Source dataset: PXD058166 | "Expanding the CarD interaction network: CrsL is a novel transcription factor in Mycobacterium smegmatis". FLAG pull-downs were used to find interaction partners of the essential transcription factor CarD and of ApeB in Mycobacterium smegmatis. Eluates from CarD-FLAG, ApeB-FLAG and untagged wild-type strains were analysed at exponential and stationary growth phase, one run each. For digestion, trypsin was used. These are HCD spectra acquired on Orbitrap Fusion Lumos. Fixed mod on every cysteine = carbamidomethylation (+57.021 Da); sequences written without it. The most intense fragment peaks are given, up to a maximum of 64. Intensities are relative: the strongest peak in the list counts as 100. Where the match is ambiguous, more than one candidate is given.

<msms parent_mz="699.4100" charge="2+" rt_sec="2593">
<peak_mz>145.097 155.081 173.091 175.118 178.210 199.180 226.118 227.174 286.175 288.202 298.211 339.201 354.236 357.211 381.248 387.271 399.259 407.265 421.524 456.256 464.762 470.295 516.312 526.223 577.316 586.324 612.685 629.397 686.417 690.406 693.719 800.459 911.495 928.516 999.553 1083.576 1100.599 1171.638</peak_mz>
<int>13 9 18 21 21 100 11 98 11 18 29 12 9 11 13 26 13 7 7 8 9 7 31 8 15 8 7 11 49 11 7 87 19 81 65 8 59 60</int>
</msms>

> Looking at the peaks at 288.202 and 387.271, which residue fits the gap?
The residue mass of valine (V) is 99.068, which matches the gap of 99.069.

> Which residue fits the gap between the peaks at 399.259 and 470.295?
A residue mass of 71.037, that of alanine (A), matches the observed gap of 71.036.

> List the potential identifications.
{"LLATAQNGLEVLR": "99%"}

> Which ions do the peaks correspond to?
175.118 = y1 | 288.202 = y2 | 387.271 = y3 | 516.312 = y4 | 629.397 = y5 | 686.417 = y6 | 800.459 = y7 | 928.516 = y8 | 464.762 = y8++ | 999.553 = y9 | 1100.599 = y10 | 1171.638 = y11 | 586.324 = y11++ | 227.174 = b2 | 298.211 = b3 | 399.259 = b4 | 470.295 = b5 | 911.495 = y8-NH3 | 1083.576 = y10-NH3 | 577.316 = y11-H2O++ | 381.248 = b4-H2O | 199.180 = a2 | 690.406 = p-H2O++ | 145.097 = int AT-CO | 155.081 = int AT-H2O | 173.091 = int AT | 286.175 = int LAT | 357.211 = int LATA

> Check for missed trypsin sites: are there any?
None.